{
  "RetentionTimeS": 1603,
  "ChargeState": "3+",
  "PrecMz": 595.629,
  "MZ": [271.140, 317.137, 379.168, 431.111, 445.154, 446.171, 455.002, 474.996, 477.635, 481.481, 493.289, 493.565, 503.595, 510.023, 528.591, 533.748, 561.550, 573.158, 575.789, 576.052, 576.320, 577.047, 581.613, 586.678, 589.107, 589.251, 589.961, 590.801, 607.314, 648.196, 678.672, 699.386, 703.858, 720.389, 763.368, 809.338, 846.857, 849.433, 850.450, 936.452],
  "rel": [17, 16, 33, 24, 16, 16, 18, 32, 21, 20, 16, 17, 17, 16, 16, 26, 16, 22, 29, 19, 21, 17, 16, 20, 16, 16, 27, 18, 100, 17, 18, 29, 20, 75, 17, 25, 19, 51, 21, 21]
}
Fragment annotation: 379.168 [b4]; 589.961 [parent-NH3+++]; 607.314 [y5]; 703.858 [y12++]; 720.389 [y6]; 849.433 [y7]; 936.452 [b9]
Top hit: PGSHVQSDKEIDAFVR [uncertain]
Measured neutral mass: 1783.865 Da

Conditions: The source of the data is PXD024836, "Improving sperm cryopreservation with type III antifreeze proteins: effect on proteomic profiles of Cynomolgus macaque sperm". The sample: organism: Macaca fascicularis; material: sperm. enzyme=trypsin. The instrument was timsTOF Pro.